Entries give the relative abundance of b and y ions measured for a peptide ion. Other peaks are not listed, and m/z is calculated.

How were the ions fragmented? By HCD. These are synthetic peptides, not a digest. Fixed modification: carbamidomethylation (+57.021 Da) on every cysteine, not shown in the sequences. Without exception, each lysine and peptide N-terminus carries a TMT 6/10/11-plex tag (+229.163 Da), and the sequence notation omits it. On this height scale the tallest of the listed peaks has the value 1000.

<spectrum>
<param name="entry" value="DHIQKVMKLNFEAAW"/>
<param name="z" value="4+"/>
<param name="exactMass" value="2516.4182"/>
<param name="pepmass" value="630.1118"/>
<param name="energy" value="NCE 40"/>
<masses>205.0972 241.6317 276.1343 345.1971 360.8904 362.2030 393.9132 437.5934 482.2561 540.8319 556.6793 590.3661 594.3740 595.3401 632.3883 655.8864 681.4111 723.3987 724.4253 725.0834 748.1044 771.7834 834.5153</masses>
<heights>641 26 179 295 103 26 90 26 244 103 192 103 128 103 680 51 256 51 1000 615 359 38 38</heights>
<label>"y1" "b2 2+" "y2" "b1" "b5 3+" "b4 2+" "b6 3+" "b7 3+" "b2" "b5 2+" "b8 3+" "b6 2+" "b9 3+" "b3" "b10 3+" "b7 2+" "b11 3+" "b4" "b12 3+" "y14 3+" "b13 3+" "b14 3+" "b8 2+"</label>
</spectrum>

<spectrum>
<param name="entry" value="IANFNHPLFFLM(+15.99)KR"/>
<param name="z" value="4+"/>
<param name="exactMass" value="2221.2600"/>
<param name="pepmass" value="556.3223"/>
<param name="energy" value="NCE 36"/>
<masses>175.1190 266.6920 343.2543 414.2914 432.9282 463.7559 470.2860 478.6145 528.3343 543.8202 600.3622 642.3585 648.8886 675.4027 715.8928 717.4181 772.4348 774.4395 789.4457 926.5046</masses>
<heights>94 19 132 132 76 208 38 38 434 226 189 76 812 377 38 38 57 19 1000 113</heights>
<label>"y1" "y2 2+" "b1" "b2" "y8 3+" "b6 2+" "y5 2+" "y9 3+" "b3" "y6 2+" "y7 2+" "b9 2+" "y8 2+" "b4" "b10 2+" "y9 2+" "b11 2+" "y10 2+" "b5" "b6"</label>
</spectrum>

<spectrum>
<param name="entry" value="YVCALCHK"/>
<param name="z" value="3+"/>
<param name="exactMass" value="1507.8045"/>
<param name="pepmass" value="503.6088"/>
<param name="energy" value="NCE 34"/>
<masses>257.1710 337.1863 376.2757 393.2336 393.7283 429.2469 492.3019 509.2622 513.3347 558.7964 567.2753 652.3326 673.3653 723.3697 786.4493 836.4538 857.4865 996.4844 1017.5172</masses>
<heights>620 380 890 160 100 30 330 50 950 50 20 460 650 1000 80 460 20 140 30</heights>
<label>"y2 2+" "y3 2+" "y1" "b1" "y4 2+" "y5 2+" "b2" "y6 2+" "y2" "y7 2+" "b7 2+" "b3" "y3" "b4" "y4" "b5" "y5" "b6" "y6"</label>
</spectrum>

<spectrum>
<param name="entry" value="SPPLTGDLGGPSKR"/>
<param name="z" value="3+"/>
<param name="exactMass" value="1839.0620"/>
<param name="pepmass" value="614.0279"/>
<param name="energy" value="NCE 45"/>
<masses>175.1190 266.6920 317.2022 358.7345 387.2452 414.2550 415.7559 472.2979 511.3078 529.8114 532.3768 558.3221 608.8460 619.4089 624.3918 665.3880 713.9144 716.4617 725.4395 762.4408 773.4831 782.4610 830.5046 897.4879 943.5886 1010.5720 1058.6156 1067.5934 1115.6371 1124.6149 1216.6847 1329.7688 1426.8215</masses>
<heights>440 20 1000 70 70 160 90 740 20 30 30 70 190 20 290 140 430 90 50 200 100 30 280 260 450 10 90 20 180 20 230 100 200</heights>
<label>"y1" "y2 2+" "b1" "y4 2+" "y5 2+" "b2" "y6 2+" "y7 2+" "b3" "y8 2+" "y2" "y9 2+" "y10 2+" "y3" "b4" "y11 2+" "y12 2+" "y4" "b5" "y13 2+" "y5" "b6" "y6" "b7" "y7" "b8" "y8" "b9" "y9" "b10" "y10" "y11" "y12"</label>
</spectrum>

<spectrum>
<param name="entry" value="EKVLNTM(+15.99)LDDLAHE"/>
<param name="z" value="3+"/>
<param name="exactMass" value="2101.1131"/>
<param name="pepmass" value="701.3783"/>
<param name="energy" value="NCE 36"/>
<masses>148.0604 285.1194 356.1565 358.7390 359.2128 408.2732 464.8152 469.2405 521.8367 572.3605 584.2675 645.8782 699.2944 702.4203 716.4707 759.9337 812.3785 815.5391 817.4472 873.9893 909.5078 928.6232 1042.6661</masses>
<heights>22 1000 178 56 33 133 189 78 178 222 56 211 22 78 22 133 22 33 689 156 100 22 22</heights>
<label>"y1" "y2" "y3" "b2 2+" "b1" "b3 2+" "b4 2+" "y4" "b5 2+" "b6 2+" "y5" "b7 2+" "y6" "b8 2+" "b2" "b9 2+" "y7" "b3" "b10 2+" "b11 2+" "b12 2+" "b4" "b5"</label>
</spectrum>

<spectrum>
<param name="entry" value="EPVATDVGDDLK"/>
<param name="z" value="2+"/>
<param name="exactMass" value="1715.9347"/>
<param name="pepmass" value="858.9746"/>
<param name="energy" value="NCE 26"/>
<masses>359.2128 376.2757 456.2656 489.3598 555.3340 604.3867 626.3711 679.8719 719.4137 727.4188 776.4351 842.4457 875.5035 941.5141 990.5305 1091.5781 1113.5625 1162.6154 1228.5895 1358.7365</masses>
<heights>1000 150 30 540 100 220 90 180 20 40 110 250 220 40 40 40 60 30 80 100</heights>
<label>"b1" "y1" "b2" "y2" "b3" "y3" "b4" "y11 2+" "y4" "b5" "y5" "b6" "y6" "b7" "y7" "y8" "b9" "y9" "b10" "y11"</label>
</spectrum>